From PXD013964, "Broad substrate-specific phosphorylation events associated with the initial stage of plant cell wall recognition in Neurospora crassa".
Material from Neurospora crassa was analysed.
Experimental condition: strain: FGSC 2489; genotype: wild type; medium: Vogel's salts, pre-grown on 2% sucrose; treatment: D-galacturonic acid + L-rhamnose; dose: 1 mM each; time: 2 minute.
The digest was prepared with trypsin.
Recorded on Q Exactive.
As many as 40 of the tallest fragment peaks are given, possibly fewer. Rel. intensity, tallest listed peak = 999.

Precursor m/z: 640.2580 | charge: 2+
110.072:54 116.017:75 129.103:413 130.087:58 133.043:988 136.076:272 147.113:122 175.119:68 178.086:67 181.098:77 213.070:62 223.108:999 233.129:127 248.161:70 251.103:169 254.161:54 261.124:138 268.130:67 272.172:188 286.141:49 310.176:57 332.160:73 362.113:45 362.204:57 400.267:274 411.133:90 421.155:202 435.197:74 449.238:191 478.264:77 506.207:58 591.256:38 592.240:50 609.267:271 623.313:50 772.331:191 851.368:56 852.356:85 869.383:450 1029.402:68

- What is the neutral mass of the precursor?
  Result 1278.501 Da; calc: (m/z − 1.00728) × 2.

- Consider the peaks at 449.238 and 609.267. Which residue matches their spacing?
  Taking the difference yields 160.029, in agreement with cysteine (C) with carbamidomethylation, residue mass 160.031.

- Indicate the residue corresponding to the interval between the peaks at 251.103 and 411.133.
  Observed difference: 160.030. Matching residue: cysteine (C) with carbamidomethylation. Residue mass: 160.031.

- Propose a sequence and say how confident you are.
  SYC(cam)PYC(cam)SNTK
ID confidence: confident

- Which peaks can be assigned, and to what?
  {"y1-H2O": 129.10, "y1-NH3": 130.09, "imm C(cam)": 133.04, "imm Y": 136.08, "y1": 147.11, "a2": 223.11, "int(PY-CO)": 233.13, "y2": 248.16, "b2": 251.10, "int(PY)": 261.12, "int(C(cam)SN)": 362.11, "y3": 362.20, "b3": 411.13, "int(YC(cam)P)": 421.16, "y7²⁺": 435.20, "y4": 449.24, "y8-H2O²⁺": 506.21, "y5-H2O": 591.26, "y5-NH3": 592.24, "y5": 609.27, "y6": 772.33, "y7-H2O": 851.37, "y7-NH3": 852.36, "y7": 869.38}

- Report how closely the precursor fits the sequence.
  The computed m/z is 640.2577; the error is therefore +0.4 ppm.

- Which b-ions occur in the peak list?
  b2 and b3.

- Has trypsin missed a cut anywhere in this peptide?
  No, none.